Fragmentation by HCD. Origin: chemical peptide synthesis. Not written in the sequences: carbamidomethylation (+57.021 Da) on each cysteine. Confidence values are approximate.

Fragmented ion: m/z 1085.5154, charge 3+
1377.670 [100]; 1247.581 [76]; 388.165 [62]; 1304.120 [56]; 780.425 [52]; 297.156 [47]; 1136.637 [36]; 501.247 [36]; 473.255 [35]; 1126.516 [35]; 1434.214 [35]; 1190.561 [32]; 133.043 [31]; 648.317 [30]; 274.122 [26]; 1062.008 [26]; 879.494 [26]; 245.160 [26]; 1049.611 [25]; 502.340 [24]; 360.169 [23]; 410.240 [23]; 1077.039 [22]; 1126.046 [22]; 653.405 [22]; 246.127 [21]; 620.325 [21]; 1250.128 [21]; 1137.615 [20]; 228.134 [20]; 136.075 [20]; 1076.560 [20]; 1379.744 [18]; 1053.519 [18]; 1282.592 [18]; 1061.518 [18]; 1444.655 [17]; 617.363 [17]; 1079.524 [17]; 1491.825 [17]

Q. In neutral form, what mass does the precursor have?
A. 3253.524 Da, where the mass equals 3 times (m/z − 1.00728).

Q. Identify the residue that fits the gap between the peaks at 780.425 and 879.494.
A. With a residue mass of 99.068, valine (V) matches the gap of 99.069.

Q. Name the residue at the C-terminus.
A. Lysine, i.e. K.

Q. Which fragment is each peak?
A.
y4 502.340
y5 617.363
y6 780.425
y7 879.494
y9 1049.611
y10 1136.637
y13 1491.825
y17²⁺ 1061.518
y18²⁺ 1126.046
y19²⁺ 1190.561
y20²⁺ 1247.581
y21²⁺ 1304.120
y22²⁺ 1377.670
y23²⁺ 1434.214
b3 228.134
b4 388.165
b5 501.247
b6 648.317
a5 473.255
a6 620.325
precursor-H2O³⁺ 1079.524
internal LC-CO 246.127
internal LC 274.122
imm C(cam) 133.043
imm Y 136.075

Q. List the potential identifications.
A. GGLCIFLNEECCFYLNQSGLVYDNIKK
Confidence in the match: 99%

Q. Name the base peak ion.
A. The signal at m/z 1377.670 is annotated y22²⁺: the last 22 residues (FLNEECCFYLNQSGLVYDNIKK), charge 2+.

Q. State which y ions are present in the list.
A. y4, y5, y6, y7, y9, y10, y13, y17, y18, y19, y20, y21, y22 and y23.

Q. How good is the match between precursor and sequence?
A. Calculation gives m/z 1085.5155, hence an error of -0.1 ppm.

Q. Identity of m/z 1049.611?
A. At m/z 1049.611: y9, corresponding to the last 9 residues (GLVYDNIKK), charge 1+.